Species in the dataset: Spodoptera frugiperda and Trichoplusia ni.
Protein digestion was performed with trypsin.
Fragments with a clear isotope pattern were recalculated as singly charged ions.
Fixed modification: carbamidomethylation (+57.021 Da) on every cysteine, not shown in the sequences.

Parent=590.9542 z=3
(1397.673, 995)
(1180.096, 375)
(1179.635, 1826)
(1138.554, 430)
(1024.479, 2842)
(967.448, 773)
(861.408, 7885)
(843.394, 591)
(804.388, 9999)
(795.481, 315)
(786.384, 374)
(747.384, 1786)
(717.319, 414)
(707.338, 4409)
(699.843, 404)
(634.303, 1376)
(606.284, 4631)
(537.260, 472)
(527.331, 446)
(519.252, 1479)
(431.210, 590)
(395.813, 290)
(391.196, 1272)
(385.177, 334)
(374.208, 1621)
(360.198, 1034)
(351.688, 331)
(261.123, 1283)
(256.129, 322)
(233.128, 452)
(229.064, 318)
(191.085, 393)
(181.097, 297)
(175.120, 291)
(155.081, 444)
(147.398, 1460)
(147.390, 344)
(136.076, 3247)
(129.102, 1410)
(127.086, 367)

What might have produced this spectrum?
1) MNKPYIYGPTSQSER (0.99)

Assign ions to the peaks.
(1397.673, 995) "y12"
(1180.096, 375) "unknown"
(1179.635, 1826) "unknown"
(1138.554, 430) "unknown"
(1024.479, 2842) "y9"
(967.448, 773) "unknown"
(861.408, 7885) "y8"
(843.394, 591) "y8-H2O"
(804.388, 9999) "y7"
(795.481, 315) "unknown"
(786.384, 374) "y7-H2O"
(747.384, 1786) "b6"
(717.319, 414) "unknown"
(707.338, 4409) "y6"
(699.843, 404) "unknown"
(634.303, 1376) "b5"
(606.284, 4631) "y5"
(537.260, 472) "unknown"
(527.331, 446) "unknown"
(519.252, 1479) "y4"
(431.210, 590) "y8 2+"
(395.813, 290) "unknown"
(391.196, 1272) "y3"
(385.177, 334) "unknown"
(374.208, 1621) "PYI internal"
(360.198, 1034) "unknown"
(351.688, 331) "unknown"
(261.123, 1283) "PY internal"
(256.129, 322) "GPT internal"
(233.128, 452) "PY-CO internal"
(229.064, 318) "b2-NH3"
(191.085, 393) "unknown"
(181.097, 297) "unknown"
(175.120, 291) "y1"
(155.081, 444) "GP internal"
(147.398, 1460) "unknown"
(147.390, 344) "unknown"
(136.076, 3247) "imm Y"
(129.102, 1410) "unknown"
(127.086, 367) "GP-CO internal"

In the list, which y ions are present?
y1, y3, y4, y5, y6, y7, y8, y9 and y12.

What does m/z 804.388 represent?
m/z 804.388 = y7; the last 7 residues (PTSQSER), charge 1+.

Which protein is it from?
General transcription and DNA repair factor IIH helicase/translocase subunit XPB (SFRICE_006290, A0A2H1W7N6, Spodoptera frugiperda), residues 319 to 333 (not unique: other genes encoding it, 2).

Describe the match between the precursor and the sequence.
That is an error of +0.1 ppm, since the calculated m/z is 590.9542.